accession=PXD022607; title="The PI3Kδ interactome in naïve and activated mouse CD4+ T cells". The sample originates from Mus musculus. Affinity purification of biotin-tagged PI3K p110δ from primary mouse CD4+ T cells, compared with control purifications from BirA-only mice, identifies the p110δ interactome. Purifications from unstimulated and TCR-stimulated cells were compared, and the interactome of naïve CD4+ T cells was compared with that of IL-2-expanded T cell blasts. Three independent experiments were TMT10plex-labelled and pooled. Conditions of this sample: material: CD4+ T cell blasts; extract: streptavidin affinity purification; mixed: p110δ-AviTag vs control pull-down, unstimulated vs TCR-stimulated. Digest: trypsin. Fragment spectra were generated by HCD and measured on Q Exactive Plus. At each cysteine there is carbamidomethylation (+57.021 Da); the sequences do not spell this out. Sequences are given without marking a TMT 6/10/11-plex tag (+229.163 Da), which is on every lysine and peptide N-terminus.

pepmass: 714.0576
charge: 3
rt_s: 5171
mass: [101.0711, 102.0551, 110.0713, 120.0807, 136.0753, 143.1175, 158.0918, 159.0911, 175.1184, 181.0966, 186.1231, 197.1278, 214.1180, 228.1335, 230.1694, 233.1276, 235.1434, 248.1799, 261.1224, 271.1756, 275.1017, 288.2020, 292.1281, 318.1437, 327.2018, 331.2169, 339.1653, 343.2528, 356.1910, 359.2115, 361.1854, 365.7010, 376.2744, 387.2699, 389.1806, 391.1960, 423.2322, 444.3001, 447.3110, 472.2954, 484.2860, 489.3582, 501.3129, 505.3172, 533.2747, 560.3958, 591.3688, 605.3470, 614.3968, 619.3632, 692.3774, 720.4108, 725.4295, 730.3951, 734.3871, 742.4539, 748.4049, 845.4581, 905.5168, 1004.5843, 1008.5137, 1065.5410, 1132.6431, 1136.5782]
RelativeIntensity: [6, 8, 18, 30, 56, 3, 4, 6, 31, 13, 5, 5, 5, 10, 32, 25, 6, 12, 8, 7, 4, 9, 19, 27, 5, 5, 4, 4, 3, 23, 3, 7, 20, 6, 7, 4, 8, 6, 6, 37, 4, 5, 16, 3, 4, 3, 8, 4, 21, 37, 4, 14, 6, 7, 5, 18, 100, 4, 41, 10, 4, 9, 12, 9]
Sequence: ELFEPYGAVYQINVLR
Confidence: 0.99
PTMs: only the fixed ones
Formula: C98[13C]4H155N22[15N]O27
Precursor error: -2.7 ppm
Explained intensity: 82%
Bond coverage: 15 of 15
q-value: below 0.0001
From protein: CUGBP Elav-like family member 2 (Celf2, Q9Z0H4)
Residues: 58-73
Taxon: Mus musculus
Neutral mass: 2139.151 Da
Order taken from the database: none
Ions assigned:
y1 +R	175.1184
y2 +L	288.2020
y3 +V	387.2699
y4 +N	501.3129
y5 +I	614.3968
y6 +Q	742.4539
y7 +Y	905.5168
y8 +V	1004.5843
y10 +GA	1132.6431
b1 +E	359.2115
b2 +L	472.2954
b3 +F	619.3632
b4 +E	748.4049
b5 +P	845.4581
b6 +Y	1008.5137
b7 +G	1065.5410
b8 +A	1136.5782
y1-NH3	158.0918
y2-NH3	271.1756
y4-NH3	484.2860
y6-NH3	725.4295
b4-H2O	730.3951
a1	331.2169
a2	444.3001
a3	591.3688
a4	720.4108
NV-CO internal	186.1231
NV internal	214.1180
IN internal	228.1335
PY-CO internal	233.1276
PY internal	261.1224
YQ internal	292.1281
PYG internal	318.1437
INV internal	327.2018
QIN internal	356.1910
PYGA internal	389.1806
VYQ internal	391.1960
immonium Q	101.0711
immonium E	102.0551
immonium F	120.0807
immonium Y	136.0753
whole tag	230.1694